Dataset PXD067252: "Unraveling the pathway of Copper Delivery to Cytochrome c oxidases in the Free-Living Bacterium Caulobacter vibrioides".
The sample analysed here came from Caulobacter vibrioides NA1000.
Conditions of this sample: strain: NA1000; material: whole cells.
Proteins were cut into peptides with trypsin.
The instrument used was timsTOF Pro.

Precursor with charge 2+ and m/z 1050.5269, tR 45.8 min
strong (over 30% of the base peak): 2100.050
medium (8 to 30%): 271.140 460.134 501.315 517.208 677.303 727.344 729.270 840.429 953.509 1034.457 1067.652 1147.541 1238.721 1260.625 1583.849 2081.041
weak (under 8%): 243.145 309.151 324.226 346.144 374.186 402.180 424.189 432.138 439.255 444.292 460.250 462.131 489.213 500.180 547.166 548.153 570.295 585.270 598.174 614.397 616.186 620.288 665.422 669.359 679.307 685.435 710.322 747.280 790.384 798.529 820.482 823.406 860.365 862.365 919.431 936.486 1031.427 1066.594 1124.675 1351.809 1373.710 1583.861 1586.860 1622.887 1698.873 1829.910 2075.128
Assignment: GNVMDPLILIDELGC(cam)DAVR
Probability: 99%
Modified residues: carbamidomethylation on C15
Calculated mass: 2099.0391 Da
Mass error: +0.1 ppm
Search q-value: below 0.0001
Protein: Valine--tRNA ligase (valS, Q9A8N3)
Order not fixed by the main ion series: G1-V3, P6-L7, D16-R19
Assigned peaks:
- a3+, 243.145
- b3+, 271.140
- int(PLI), 324.226
- int(VMD), 346.144
- a4+, 374.186
- b4+, 402.180
- int(DPLI), 439.255
- y4+, 460.250
- a5+, 489.213
- b5-NH3+, 500.180
- b5+, 517.208
- y5+, 620.288
- int(PLILID), 665.422
- y6+, 677.303
- b7-NH3+, 710.322
- b7+, 727.344
- y7+, 790.384
- b8-NH3+, 823.406
- b8+, 840.429
- y8+, 919.431
- b9-NH3+, 936.486
- b9+, 953.509
- y9+, 1034.457
- b10+, 1066.594
- y10+, 1147.541
- y11+, 1260.625
- y12+, 1373.710
- y14+, 1583.849
- y15+, 1698.873
- y16+, 1829.910
- prec+, 2100.050